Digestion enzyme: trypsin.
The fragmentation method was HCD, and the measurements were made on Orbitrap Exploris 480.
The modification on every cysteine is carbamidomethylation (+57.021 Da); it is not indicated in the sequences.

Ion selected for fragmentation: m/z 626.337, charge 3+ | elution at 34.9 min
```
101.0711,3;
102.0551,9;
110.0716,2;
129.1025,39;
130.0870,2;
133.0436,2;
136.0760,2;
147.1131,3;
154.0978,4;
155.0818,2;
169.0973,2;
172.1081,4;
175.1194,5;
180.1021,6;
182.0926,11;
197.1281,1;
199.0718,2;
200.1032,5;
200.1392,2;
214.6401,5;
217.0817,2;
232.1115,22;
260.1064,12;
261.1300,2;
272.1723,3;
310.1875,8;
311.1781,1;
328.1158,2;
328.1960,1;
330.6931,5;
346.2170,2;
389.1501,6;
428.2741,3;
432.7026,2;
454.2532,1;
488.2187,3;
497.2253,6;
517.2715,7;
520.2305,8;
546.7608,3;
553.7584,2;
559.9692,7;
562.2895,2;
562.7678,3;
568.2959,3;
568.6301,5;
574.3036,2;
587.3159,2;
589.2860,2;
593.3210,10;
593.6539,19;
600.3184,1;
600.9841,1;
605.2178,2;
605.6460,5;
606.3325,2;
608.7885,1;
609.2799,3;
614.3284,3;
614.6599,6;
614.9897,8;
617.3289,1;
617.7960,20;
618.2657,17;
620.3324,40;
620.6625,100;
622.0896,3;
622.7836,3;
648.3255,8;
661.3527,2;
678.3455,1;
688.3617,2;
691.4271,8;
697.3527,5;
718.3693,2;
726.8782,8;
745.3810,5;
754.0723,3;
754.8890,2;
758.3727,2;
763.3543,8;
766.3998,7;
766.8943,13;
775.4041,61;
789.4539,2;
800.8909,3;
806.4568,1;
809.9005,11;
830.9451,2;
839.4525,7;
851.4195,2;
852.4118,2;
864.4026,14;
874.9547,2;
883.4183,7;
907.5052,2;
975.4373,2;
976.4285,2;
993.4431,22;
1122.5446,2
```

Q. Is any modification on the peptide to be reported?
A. None to report.

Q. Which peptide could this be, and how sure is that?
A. QAKPPGRPFGGPSGDRPR
Estimated probability: 0.99

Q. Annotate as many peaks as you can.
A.
101.07 → a1
155.08 → int PG
172.11 → a2
175.12 → y1
182.09 → b2-H2O
200.10 → b2
200.14 → int AK
214.64 → y3²⁺
272.17 → y2
310.19 → b3-H2O
328.20 → b3
428.27 → y3
517.27 → y15³⁺
559.97 → y16³⁺
587.32 → b12-NH3²⁺
600.32 → y5
620.33 → prec-H2O³⁺
620.66 → prec-NH3³⁺
678.35 → y13²⁺
718.37 → y14-NH3²⁺
726.88 → y14²⁺
766.40 → y7-H2O
766.89 → y15-NH3²⁺
775.40 → y15²⁺
830.95 → y16-NH3²⁺
839.45 → y16²⁺